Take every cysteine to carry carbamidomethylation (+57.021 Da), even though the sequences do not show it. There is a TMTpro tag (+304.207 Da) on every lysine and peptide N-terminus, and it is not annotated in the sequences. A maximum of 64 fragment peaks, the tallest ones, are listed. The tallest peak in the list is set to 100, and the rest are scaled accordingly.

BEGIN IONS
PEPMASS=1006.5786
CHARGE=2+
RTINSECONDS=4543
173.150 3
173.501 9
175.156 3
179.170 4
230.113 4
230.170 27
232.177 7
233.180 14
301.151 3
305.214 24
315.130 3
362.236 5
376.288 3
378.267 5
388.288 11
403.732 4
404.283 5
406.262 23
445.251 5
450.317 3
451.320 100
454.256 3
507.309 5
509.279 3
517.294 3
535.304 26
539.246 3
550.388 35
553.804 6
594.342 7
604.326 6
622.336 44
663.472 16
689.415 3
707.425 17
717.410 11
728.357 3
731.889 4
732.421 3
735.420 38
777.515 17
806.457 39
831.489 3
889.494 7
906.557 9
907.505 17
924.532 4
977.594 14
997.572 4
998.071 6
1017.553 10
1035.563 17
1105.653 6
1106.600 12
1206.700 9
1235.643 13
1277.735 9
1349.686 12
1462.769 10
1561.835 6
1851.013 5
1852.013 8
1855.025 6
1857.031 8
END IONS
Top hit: TESIATQAENLVK
Est. probability: 99%
Modifications: only the fixed ones
Molecular formula: C75[13C]14H152N18[15N]4O29
Calculated monoisotopic mass: 2011.1447 Da
Precursor mass error: -1.0 ppm
Matched intensity: 78%
Observed mass: 2011.143 Da
Stretches of unproven order: none
Peaks accounted for: {"y1+": 451.32, "b3+": 622.34, "b5+": 806.46, "b4+": 735.42, "y2+": 550.39, "b2+": 535.30, "whole tag": 305.21, "b1+": 406.26, "a4+": 707.43, "b6+": 907.51, "b7+": 1035.56, "y4+": 777.52, "y3+": 663.47, "y6+": 977.59, "b9+": 1235.64, "b10+": 1349.69, "b8+": 1106.60, "b4-H2O+": 717.41, "b7-H2O+": 1017.55, "b11+": 1462.77, "y8+": 1206.70, "y5+": 906.56, "y9+": 1277.74, "b6-H2O+": 889.49, "a3+": 594.34, "b3-H2O+": 604.33, "y7+": 1105.65, "precursor-NH3++": 998.07, "b12+": 1561.84, "a1+": 378.27, "a2+": 507.31, "precursor-H2O++": 997.57, "internal TQ": 230.11, "internal ATQ": 301.15, "b2-H2O+": 517.29, "internal AEN": 315.13}

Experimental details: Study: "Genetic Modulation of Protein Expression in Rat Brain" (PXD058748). Sample source (organism): Rattus norvegicus. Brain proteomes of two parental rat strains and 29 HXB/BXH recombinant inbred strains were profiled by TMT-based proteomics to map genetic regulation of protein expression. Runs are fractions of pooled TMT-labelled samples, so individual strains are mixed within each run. The digest was prepared with trypsin. Fragmentation: HCD; instrument: Orbitrap Fusion.